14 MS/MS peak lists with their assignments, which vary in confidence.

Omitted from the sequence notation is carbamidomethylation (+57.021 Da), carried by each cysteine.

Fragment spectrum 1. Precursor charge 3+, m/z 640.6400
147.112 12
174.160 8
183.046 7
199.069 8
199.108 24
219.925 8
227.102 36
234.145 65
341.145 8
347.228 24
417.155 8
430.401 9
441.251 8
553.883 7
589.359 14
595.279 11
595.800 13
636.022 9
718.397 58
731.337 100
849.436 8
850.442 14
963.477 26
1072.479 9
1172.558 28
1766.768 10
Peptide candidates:
#1 KWAESEPENMEELISK | 99%
Calculated mass: 1918.8982 Da | Bond coverage: 8 of 15
Peak assignments:
| m/z | ion |
|---|---|
| 147.112 | y1 |
| 199.108 | int(EP-CO) |
| 227.102 | int(EP) |
| 234.145 | y2 |
| 341.145 | int(PEN) |
| 347.228 | y3 |
| 589.359 | y5 |
| 718.397 | y6 |
| 731.337 | b6 |
| 849.436 | y7 |
| 963.477 | y8 |
| 1172.558 | y10-NH3 |

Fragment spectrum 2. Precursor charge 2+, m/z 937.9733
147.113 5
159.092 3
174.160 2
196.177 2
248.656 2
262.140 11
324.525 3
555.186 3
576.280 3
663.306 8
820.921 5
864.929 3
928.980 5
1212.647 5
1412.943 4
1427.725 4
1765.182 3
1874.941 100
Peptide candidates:
#1 FSPSNRDPVIVSAGWDK | 90%
Calculated mass: 1873.9323 Da | Bond coverage: 6 of 16
Peak assignments:
| m/z | ion |
|---|---|
| 147.113 | y1 |
| 159.092 | W immonium |
| 262.140 | y2 |
| 576.280 | y5 |
| 663.306 | y6 |
| 820.921 | y15++ |
| 864.929 | b16++ |
| 928.980 | parent-H2O++ |
| 1212.647 | b11 |
| 1427.725 | b14 |
| 1874.941 | parent |

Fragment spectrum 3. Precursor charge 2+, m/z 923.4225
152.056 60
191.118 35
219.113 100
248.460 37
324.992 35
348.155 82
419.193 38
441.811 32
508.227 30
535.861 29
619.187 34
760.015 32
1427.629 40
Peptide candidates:
#1 AFEAYTTSEILDDENK | 60%
Peak assignments:
| m/z | ion |
|---|---|
| 191.118 | a2 |
| 219.113 | b2 |
| 348.155 | b3 |
| 419.193 | b4 |
| 1427.629 | y12 |

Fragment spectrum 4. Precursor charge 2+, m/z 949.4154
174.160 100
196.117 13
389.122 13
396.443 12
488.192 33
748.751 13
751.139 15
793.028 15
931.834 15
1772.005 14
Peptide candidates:
#1 CNNVLYVGGVDGENETSA | 60%
Peak assignments:
| m/z | ion |
|---|---|
| 389.122 | b3 |
| 488.192 | b4 |

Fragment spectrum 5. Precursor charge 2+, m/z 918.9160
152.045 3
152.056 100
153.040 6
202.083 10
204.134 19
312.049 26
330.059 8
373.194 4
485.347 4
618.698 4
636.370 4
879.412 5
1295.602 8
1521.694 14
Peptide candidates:
#1 SNNPESSEIEDANFVGK | 90%
Calculated mass: 1835.8174 Da | Bond coverage: 5 of 16
Peak assignments:
| m/z | ion |
|---|---|
| 202.083 | b2 |
| 204.134 | y2 |
| 879.412 | y8 |
| 1295.602 | y12 |
| 1521.694 | y14 |

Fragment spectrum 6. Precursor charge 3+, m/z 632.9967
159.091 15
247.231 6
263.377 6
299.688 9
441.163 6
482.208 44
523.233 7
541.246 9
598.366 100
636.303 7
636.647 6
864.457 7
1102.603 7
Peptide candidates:
#1 (+42.01)-SWQNQGMQALIPVINR | 60%
Peak assignments:
| m/z | ion |
|---|---|
| 159.091 | W immonium |
| 299.688 | y5++ |
| 598.366 | y5 |

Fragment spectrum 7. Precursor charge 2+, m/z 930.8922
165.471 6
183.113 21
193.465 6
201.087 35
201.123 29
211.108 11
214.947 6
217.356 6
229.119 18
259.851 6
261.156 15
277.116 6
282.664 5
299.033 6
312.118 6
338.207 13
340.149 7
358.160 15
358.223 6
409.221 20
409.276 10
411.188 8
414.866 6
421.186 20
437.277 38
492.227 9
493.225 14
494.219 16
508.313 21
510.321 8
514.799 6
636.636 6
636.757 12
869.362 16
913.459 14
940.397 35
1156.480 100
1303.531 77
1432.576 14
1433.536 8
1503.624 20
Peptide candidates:
#1 EVEAEFSEASEEDYAR | 99%
Calculated mass: 1859.7697 Da | Bond coverage: 8 of 15
Peak assignments:
| m/z | ion |
|---|---|
| 201.087 | int(EA) |
| 201.123 | a2 |
| 211.108 | b2-H2O |
| 229.119 | b2 |
| 277.116 | int(EF) |
| 340.149 | b3-H2O |
| 358.160 | b3 |
| 409.221 | y3 |
| 411.188 | b4-H2O |
| 869.362 | y7 |
| 940.397 | y8 |
| 1156.480 | y10 |
| 1303.531 | y11 |
| 1432.576 | y12 |
| 1503.624 | y13 |

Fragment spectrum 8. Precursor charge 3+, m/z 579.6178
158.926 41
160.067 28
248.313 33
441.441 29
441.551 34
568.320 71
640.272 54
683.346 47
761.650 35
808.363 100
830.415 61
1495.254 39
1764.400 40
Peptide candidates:
#1 TGTHNEPAVFDVFFR | 90%
Calculated mass: 1735.8318 Da | Bond coverage: 5 of 14
Peak assignments:
| m/z | ion |
|---|---|
| 568.320 | y4 |
| 640.272 | b6 |
| 683.346 | y5 |
| 808.363 | b8 |
| 830.415 | y6 |

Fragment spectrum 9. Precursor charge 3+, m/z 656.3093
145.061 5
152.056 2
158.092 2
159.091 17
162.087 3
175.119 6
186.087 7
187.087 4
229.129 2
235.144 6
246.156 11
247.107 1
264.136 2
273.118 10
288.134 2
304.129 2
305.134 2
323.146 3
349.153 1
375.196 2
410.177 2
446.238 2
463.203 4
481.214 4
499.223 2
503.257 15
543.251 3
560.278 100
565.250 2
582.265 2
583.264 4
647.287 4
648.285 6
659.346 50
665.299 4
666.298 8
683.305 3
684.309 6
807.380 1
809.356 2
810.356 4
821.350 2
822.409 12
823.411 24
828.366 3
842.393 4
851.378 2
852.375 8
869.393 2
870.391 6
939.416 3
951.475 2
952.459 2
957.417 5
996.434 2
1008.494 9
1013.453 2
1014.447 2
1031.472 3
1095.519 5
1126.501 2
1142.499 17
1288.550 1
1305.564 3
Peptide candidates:
#1 SHHHQKDSGGGNVWHQR | 90%
Calculated mass: 1965.9055 Da | Bond coverage: 5 of 16
Peak assignments:
| m/z | ion |
|---|---|
| 158.092 | y1-NH3 |
| 159.091 | W immonium |
| 175.119 | y1 |
| 305.134 | b5-H2O++ |
| 481.214 | b4-H2O |
| 499.223 | b4 |
| 822.409 | y6-NH3 |
| 852.375 | b7-H2O |
| 870.391 | b7 |
| 939.416 | b8-H2O |
| 957.417 | b8 |
| 996.434 | b9-H2O |
| 1014.447 | b9 |

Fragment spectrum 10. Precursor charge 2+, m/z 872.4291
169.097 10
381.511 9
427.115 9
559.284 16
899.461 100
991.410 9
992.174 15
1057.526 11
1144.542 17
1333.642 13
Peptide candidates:
#1 ATAPASTSSAPATAPEASR | 60%
Peak assignments:
| m/z | ion |
|---|---|
| 169.097 | int(AP) |
| 559.284 | y5 |
| 899.461 | y9 |
| 1057.526 | y11 |
| 1144.542 | y12 |

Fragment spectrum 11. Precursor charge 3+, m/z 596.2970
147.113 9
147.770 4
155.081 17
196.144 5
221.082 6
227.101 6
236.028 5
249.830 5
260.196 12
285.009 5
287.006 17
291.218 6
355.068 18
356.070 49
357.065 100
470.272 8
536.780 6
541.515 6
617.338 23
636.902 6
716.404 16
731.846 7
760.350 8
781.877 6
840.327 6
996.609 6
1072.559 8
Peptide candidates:
#1 GPLGSSGWEHVFSGEIK | 90%
Calculated mass: 1785.8686 Da | Bond coverage: 5 of 16
Peak assignments:
| m/z | ion |
|---|---|
| 147.113 | y1 |
| 155.081 | b2 |
| 260.196 | y2 |
| 731.846 | y13++ |
| 760.350 | y14++ |

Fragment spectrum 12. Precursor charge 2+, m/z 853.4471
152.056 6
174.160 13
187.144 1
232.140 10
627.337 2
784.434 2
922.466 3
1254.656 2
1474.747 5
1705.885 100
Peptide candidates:
#1 (-17.03)-QLLDRPTDLAVGPDGR | 60%
Peak assignments:
| m/z | ion |
|---|---|
| 232.140 | y2 |
| 627.337 | y12++ |
| 784.434 | y8 |
| 922.466 | b8 |
| 1474.747 | b14 |
| 1705.885 | parent |

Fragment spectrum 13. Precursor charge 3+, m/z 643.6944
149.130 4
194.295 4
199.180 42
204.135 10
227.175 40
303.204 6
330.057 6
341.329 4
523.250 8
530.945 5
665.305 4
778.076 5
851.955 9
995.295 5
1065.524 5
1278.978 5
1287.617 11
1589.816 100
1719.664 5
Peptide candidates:
#1 ILIPGILRYDDDIEVGK | 90%
Calculated mass: 1928.0619 Da | Bond coverage: 4 of 16
Peak assignments:
| m/z | ion |
|---|---|
| 199.180 | a2 |
| 204.135 | y2 |
| 227.175 | b2 |
| 303.204 | y3 |
| 851.955 | y15++ |
| 1589.816 | y14 |

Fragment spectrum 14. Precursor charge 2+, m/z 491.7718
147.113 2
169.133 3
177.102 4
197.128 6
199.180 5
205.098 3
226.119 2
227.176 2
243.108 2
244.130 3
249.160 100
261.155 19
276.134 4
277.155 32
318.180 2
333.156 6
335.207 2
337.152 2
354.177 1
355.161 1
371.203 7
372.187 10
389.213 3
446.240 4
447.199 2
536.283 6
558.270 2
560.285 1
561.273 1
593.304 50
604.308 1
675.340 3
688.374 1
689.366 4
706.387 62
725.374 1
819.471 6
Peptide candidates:
#1 YLIGFQNK | 99%
Calculated mass: 981.5284 Da | Bond coverage: 7 of 7
Peak assignments:
| m/z | ion |
|---|---|
| 147.113 | y1 |
| 177.102 | int(GF-CO) |
| 199.180 | int(LI-CO) |
| 205.098 | int(GF) |
| 227.176 | int(LI) |
| 243.108 | int(QN) |
| 244.130 | y2-NH3 |
| 249.160 | a2 |
| 261.155 | y2 |
| 276.134 | int(FQ) |
| 277.155 | b2 |
| 318.180 | int(IGF) |
| 333.156 | int(GFQ) |
| 371.203 | y3-H2O |
| 372.187 | y3-NH3 |
| 389.213 | y3 |
| 446.240 | int(IGFQ) |
| 447.199 | int(GFQN) |
| 536.283 | y4 |
| 593.304 | y5 |
| 689.366 | y6-NH3 |
| 706.387 | y6 |
| 819.471 | y7 |

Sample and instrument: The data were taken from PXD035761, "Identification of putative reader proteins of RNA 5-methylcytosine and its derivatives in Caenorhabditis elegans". Sample species: Caenorhabditis elegans. Protease used: trypsin. Instrument = Q Exactive. Fragment m/z values are singly charged equivalents where a charge could be assigned, and as recorded otherwise.